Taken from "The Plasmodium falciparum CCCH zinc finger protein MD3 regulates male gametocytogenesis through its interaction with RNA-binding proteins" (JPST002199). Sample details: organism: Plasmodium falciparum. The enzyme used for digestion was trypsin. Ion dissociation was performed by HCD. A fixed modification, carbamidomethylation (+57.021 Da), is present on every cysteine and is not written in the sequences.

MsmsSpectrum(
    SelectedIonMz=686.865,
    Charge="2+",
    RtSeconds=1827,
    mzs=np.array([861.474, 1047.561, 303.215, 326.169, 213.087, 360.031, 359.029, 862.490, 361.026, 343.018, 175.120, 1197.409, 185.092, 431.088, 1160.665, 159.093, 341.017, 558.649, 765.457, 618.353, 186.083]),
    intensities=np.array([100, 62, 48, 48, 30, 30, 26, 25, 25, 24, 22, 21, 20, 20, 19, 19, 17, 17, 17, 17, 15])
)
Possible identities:
- DPLWGSVVTDKR | 99%
PTMs: none
Theoretical neutral mass: 1371.7147 Da
Intensity explained: 62%
Bonds covered: 6 of 11
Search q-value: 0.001
Neutral mass: 1371.715 Da
Stretches of unproven order: D1-P2, G5-V7, V8-D10
Peak assignments: 159.093 -> imm(W), 175.120 -> y1, 185.092 -> a2, 213.087 -> b2, 303.215 -> y2, 326.169 -> b3, 618.353 -> y5, 861.474 -> y8, 1047.561 -> y9, 1160.665 -> y10